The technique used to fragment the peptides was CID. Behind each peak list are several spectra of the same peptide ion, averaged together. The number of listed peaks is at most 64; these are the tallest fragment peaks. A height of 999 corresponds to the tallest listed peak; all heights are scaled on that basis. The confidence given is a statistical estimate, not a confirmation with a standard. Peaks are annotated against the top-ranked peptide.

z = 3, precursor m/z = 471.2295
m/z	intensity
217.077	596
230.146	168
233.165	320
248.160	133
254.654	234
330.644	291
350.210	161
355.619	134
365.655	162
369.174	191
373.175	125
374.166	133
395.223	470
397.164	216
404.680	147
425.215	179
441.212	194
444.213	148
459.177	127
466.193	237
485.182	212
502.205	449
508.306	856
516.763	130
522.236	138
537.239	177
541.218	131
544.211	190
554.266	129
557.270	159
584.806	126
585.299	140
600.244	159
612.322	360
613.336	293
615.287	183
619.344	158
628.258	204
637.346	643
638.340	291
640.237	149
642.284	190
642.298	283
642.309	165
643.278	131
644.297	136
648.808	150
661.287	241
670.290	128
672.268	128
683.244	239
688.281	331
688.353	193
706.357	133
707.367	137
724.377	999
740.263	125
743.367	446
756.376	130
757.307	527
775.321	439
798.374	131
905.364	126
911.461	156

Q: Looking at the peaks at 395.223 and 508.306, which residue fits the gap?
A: A difference of 113.083 is observed; it matches leucine or isoleucine (L/I), residue mass 113.084.

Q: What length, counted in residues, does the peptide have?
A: 11 residues.

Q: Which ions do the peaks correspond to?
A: [(248.16, "y2 +TK"), (395.22, "y3 +F"), (508.31, "y4 +L"), (254.65, "y4++"), (637.35, "y5 +E"), (724.38, "y6 +S"), (648.81, "y10++"), (373.18, "b3 +DEK"), (502.21, "b4 +E"), (688.28, "b5 +W"), (775.32, "b6 +S"), (230.15, "y2-H2O"), (619.34, "y5-H2O"), (706.36, "y6-H2O"), (707.37, "y6-NH3"), (485.18, "b4-NH3"), (670.29, "b5-H2O"), (757.31, "b6-H2O"), (217.08, "a2"), (444.21, "int(KEW)"), (638.34, "y5 13C")]

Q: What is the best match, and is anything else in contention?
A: DEKEWSELFTK
How sure: very high

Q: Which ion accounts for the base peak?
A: For m/z 724.377, the assignment is y6: the last 6 residues (SELFTK), charge 1+.